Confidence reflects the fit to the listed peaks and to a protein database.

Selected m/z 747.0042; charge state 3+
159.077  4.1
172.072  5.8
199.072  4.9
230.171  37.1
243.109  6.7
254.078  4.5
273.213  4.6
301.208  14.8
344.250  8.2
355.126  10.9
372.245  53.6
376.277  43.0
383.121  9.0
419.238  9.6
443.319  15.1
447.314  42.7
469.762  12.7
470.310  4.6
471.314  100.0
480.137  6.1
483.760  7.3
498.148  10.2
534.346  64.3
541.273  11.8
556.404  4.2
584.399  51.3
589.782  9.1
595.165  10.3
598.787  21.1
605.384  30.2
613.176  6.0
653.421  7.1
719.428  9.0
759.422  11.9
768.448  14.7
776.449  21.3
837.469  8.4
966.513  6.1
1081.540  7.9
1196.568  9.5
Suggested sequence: [TMT6plex]-AAVLS[Phospho]DS[Phospho]EDDAGNASAK[TMT6plex] [secure]
Modified residues: a TMT 6/10/11-plex tag on the N-terminus, phosphorylation on S5, phosphorylation on S7 and a TMT 6/10/11-plex tag on K17; Chemical formula: C80[13C]8H147N21[15N]2O40P2; Calculated mass: 2237.9860 Da; Error: +2.1 ppm; Explained intensity: 76%; Backbone bonds with an ion: 10 of 16; Protein's organism: Mus musculus; Residues the ladder does not order: S5-A11
Peaks accounted for:
159.077: int. AS
172.072: int. GN
230.171: whole tag
243.109: int. AGN
273.213: a1
301.208: b1
344.250: a2
372.245: b2
376.277: y1
443.319: a3
447.314: y2
471.314: b3
534.346: y3
556.404: a4
584.399: b4
605.384: y4
653.421: b5-H3PO4
719.428: y5
759.422: y6-NH3
768.448: b6-H3PO4
776.449: y6

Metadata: Sample: Mus musculus. Experimental condition: strain: C57BL/6J; material: pancreatic islets.